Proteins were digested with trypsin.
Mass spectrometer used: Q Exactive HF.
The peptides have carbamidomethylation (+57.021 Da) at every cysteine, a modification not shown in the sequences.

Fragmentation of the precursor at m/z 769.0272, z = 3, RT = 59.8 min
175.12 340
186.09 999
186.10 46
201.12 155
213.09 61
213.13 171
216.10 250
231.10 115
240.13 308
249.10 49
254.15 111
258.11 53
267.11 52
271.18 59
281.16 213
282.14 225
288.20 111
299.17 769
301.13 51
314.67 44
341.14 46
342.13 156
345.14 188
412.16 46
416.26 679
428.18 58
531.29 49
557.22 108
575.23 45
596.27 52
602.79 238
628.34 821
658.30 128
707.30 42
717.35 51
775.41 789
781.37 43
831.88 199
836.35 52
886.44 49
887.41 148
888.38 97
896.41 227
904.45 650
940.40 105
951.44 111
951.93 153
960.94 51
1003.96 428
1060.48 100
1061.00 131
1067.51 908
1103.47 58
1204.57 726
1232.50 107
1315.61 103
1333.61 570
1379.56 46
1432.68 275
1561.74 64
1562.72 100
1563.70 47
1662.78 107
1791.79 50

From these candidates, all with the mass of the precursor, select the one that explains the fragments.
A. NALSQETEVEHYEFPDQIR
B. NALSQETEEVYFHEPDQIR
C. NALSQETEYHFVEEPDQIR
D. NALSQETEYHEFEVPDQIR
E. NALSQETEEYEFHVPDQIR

(A)

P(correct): 0.99
Fragment annotation: 186.09 b2+ | 1067.51 y8+ | 628.34 y5+ | 775.41 y6+ | 299.17 b3+ | 1204.57 y9+ | 416.26 y3+ | 904.45 y7+ | 1333.61 y10+ | 1003.96 y16++ | 175.12 y1+ | 1432.68 y11+ | 216.10 internal SQ | 602.79 y9++ | 896.41 y14++ | 282.14 b3-NH3+ | 281.16 b3-H2O+ | 831.88 y13++ | 345.14 internal SQE | 201.12 internal LS | 951.93 y15-NH3++ | 658.30 y10-H2O++ | 231.10 internal ET | 951.44 y15-H2O++ | 288.20 y2+ | 1662.78 y13+ | 1315.61 y10-H2O+ | 1561.74 y12+ | 213.09 internal PD | 271.18 a3+ | 258.11 internal QE | 267.11 internal EH | 301.13 internal HY | 1791.79 y14+ | 886.44 y7-H2O+ | 531.29 y4+ | 249.10 internal EH-H2O | 341.14 internal PDQ | 314.67 y5++ | 781.37 y12++